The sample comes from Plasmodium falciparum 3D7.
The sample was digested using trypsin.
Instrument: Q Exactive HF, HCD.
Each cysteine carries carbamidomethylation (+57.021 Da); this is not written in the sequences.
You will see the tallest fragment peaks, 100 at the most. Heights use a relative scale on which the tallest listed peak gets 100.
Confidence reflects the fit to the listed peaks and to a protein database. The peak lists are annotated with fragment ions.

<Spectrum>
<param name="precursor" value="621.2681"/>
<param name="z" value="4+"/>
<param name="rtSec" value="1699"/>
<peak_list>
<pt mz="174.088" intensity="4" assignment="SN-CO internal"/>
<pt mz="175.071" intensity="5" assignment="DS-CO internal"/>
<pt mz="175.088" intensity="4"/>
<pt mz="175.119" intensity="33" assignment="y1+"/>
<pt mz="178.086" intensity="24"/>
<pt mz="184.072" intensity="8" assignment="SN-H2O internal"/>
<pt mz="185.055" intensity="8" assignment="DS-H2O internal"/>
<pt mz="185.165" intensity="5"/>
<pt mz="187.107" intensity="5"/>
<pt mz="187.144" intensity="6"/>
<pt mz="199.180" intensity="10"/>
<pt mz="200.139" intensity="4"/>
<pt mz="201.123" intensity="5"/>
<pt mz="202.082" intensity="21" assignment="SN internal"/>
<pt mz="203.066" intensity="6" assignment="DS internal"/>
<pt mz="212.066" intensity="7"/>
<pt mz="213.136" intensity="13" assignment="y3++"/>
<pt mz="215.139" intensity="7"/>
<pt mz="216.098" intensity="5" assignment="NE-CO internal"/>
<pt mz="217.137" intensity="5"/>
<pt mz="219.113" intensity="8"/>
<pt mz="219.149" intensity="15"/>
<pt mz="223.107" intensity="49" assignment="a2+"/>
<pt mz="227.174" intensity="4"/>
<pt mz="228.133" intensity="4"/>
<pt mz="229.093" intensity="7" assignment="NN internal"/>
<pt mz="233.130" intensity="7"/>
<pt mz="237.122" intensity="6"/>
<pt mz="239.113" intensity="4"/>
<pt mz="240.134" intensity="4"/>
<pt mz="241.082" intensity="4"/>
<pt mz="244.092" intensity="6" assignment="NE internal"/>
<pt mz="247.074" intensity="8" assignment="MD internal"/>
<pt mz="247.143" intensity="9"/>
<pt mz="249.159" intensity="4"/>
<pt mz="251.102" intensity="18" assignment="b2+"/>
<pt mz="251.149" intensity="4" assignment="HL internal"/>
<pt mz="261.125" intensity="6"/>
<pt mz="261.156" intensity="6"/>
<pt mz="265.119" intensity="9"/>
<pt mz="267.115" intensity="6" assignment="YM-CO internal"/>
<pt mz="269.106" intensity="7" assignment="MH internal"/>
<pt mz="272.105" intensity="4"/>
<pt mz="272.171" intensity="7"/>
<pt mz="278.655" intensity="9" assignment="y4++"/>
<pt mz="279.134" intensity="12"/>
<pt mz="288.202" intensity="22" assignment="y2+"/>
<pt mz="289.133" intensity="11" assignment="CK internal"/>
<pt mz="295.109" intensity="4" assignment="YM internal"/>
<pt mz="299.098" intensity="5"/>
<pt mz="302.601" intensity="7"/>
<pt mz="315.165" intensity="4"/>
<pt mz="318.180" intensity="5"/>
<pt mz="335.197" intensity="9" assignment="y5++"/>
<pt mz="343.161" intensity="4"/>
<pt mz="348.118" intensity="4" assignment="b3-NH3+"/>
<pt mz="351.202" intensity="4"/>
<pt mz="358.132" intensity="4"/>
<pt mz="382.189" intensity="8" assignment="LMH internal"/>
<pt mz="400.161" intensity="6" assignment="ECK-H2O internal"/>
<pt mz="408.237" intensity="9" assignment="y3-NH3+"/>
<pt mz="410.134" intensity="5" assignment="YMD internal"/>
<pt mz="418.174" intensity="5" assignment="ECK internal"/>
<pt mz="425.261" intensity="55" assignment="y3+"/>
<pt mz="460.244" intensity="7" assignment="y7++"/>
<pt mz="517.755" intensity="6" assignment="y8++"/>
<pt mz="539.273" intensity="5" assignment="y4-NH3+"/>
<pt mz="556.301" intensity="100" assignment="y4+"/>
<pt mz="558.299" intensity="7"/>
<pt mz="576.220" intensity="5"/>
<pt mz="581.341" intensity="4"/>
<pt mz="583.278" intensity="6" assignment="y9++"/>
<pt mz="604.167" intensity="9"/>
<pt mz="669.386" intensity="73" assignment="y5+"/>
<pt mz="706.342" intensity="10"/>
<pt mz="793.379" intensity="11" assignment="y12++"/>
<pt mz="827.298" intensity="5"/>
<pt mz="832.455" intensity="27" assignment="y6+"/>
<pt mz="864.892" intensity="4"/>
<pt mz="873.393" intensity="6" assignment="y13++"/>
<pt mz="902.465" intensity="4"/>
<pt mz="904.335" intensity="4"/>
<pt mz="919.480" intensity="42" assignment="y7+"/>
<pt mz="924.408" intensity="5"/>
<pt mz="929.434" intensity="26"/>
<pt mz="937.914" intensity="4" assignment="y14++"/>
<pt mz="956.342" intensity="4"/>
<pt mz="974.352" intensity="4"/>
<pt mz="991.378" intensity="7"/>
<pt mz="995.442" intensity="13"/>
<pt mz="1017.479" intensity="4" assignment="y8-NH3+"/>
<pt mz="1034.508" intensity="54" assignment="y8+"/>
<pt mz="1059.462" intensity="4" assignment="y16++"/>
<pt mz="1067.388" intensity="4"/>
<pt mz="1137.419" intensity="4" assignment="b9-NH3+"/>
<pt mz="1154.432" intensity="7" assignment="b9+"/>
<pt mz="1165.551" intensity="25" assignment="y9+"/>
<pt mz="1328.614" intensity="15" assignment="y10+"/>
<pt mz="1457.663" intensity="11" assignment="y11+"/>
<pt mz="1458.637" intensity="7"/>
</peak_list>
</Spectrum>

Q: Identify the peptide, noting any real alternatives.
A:
  YSNNEECKEYMDSYLMHLR (0.99)

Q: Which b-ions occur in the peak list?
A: b2 and b9.